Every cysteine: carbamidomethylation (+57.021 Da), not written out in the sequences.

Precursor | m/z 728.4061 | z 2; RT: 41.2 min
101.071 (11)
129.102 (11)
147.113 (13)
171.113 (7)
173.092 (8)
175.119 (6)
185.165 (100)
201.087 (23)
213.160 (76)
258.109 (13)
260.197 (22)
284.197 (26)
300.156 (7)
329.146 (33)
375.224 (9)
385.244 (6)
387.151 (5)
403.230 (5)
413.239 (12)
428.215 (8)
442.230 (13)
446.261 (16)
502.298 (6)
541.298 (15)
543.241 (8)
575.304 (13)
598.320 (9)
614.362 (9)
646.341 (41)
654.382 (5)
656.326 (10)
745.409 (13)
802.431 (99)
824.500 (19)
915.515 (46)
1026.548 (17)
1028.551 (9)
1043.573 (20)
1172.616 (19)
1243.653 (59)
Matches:
- IVAEQLGVAEADIK (high, 99%)
Modifications: none; Chemical formula: C64H110N16O22; Monoisotopic mass: 1454.7981 Da; Explained intensity: 90%; Cleavages seen: 12 of 13; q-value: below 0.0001; Precursor neutral mass: 1454.798 Da
Marked peaks: 147.11: y1 +K, 260.20: y2 +I, 375.22: y3 +D, 446.26: y4 +A, 575.30: y5 +E, 646.34: y6 +A, 745.41: y7 +V, 802.43: y8 +G, 915.52: y9 +L, 1043.57: y10 +Q, 1172.62: y11 +E, 1243.65: y12 +A, 213.16: b2 +IV, 284.20: b3 +A, 413.24: b4 +E, 541.30: b5 +Q, 654.38: b6 +L, 129.10: y1-H2O, 1026.55: y10-NH3, 185.17: a2, 385.24: a4, 171.11: VA internal, 173.09: AE-CO internal, 201.09: AE internal, 258.11: EQ internal, 300.16: VAE internal, 329.15: AEQ internal, 387.15: AEAD internal, 428.22: VAEQ internal, 442.23: AEQL internal, 101.07: immonium Q

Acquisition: The sample analysed here came from Cupriavidus necator H16. Sample conditions: strain: H16 (DSM 428); genome: GCA_000009285.2; material: whole cells; setting: chemostat steady state; medium: minimal medium, ammonium limitation (fructose carbon source); dilution rate: 0.20 per hour. For digestion, trypsin was used. The mass spectrometer used was Q Exactive HF, with HCD as the fragmentation method.